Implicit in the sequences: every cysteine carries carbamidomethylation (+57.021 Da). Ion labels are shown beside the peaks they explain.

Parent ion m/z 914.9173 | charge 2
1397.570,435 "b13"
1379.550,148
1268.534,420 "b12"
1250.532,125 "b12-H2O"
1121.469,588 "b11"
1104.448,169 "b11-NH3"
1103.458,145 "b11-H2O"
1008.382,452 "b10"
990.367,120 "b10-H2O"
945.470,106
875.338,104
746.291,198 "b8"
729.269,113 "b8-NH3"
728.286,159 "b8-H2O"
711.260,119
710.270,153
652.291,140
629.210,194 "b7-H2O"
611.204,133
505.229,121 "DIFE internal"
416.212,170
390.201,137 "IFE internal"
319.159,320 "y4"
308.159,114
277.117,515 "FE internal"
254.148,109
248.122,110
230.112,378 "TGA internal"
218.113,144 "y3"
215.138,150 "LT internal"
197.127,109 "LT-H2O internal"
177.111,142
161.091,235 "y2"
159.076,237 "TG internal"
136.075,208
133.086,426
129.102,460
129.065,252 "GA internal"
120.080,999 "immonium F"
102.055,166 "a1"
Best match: ESGGDNSVFDIFELTGAA
Chance of being right: 90%
Next best: nothing close
Mods: none; Chemical formula: C79H117N19O31; Calculated monoisotopic mass: 1827.8163 Da; Error: +2.1 ppm; Intensity explained: 72%; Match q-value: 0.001; From protein: Thrombospondin-1 (THBS1, P07996); Organism: Homo sapiens; Precursor neutral mass: 1827.820 Da

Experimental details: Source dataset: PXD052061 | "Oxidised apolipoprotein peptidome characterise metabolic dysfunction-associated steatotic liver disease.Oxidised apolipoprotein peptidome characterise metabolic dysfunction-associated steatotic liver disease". The material is from Homo sapiens. Sample conditions: material: serum. The peptides under study were measured in the absence of a protease digestion step. Spectra were acquired on Q Exactive.